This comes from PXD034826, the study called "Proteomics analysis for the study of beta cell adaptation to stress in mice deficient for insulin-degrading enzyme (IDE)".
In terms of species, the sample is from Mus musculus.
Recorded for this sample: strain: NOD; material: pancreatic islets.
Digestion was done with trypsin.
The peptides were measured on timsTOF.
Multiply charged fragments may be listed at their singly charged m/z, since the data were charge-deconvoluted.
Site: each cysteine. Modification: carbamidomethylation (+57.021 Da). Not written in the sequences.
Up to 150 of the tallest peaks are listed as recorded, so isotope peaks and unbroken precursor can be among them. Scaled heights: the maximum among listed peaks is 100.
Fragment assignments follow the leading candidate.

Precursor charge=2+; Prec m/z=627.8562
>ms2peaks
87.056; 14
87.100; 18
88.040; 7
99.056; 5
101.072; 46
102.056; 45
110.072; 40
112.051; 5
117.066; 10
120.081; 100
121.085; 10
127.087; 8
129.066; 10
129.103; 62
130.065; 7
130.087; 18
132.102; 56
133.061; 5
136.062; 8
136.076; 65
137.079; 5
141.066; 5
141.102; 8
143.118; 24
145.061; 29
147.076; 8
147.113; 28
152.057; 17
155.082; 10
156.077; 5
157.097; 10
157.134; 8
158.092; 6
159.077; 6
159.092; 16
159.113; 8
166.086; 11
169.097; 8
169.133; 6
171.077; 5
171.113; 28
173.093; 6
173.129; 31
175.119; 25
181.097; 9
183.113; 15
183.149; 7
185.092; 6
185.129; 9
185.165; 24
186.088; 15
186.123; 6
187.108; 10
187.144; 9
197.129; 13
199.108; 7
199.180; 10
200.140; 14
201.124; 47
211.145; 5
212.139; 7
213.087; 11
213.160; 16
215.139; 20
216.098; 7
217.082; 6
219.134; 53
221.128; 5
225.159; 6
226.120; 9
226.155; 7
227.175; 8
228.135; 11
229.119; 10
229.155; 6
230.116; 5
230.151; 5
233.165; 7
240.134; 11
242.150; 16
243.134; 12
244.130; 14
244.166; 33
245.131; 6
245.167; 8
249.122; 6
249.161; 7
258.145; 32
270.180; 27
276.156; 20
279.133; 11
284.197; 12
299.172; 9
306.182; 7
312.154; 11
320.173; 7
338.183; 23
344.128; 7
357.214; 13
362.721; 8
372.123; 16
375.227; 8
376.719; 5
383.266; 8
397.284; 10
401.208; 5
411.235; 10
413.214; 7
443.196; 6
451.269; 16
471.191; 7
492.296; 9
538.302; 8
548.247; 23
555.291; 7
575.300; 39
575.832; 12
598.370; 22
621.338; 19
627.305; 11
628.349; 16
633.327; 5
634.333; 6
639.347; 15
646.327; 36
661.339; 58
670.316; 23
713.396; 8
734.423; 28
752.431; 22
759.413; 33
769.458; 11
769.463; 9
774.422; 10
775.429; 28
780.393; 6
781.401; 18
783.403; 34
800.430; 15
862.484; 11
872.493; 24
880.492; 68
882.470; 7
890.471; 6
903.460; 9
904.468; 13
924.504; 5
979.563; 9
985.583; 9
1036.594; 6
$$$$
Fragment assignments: 132.102 [y1]; 219.134 [y2]; 276.156 [y3]; 375.227 [y4]; 201.124 [b2]; 338.183 [b3]; 451.269 [b4]; 538.302 [b5]; 639.347 [b6]; 752.431 [b7]; 376.719 [b7²⁺]; 880.492 [b8]; 979.563 [b9]; 258.145 [y3-H2O]; 357.214 [y4-H2O]; 183.113 [b2-H2O]; 621.338 [b6-H2O]; 734.423 [b7-H2O]; 862.484 [b8-H2O]; 173.129 [a2]; 226.120 [internal VGS-H2O]; 244.130 [internal VGS]; 101.072 [Q immonium]; 110.072 [H immonium]; 245.131 [internal VGS iso1]
Leading candidate: VTHLSTLQVGSL
Estimated probability: 99%
Elemental formula: C55H95N15O18; Precursor mass error: -0.1 ppm; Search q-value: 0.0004; From protein: Hydroxyacylglutathione hydrolase, mitochondrial (Hagh, Q99KB8); Organism: Mus musculus; Precursor neutral mass: 1253.698 Da; Stretches of unproven order: V1-T2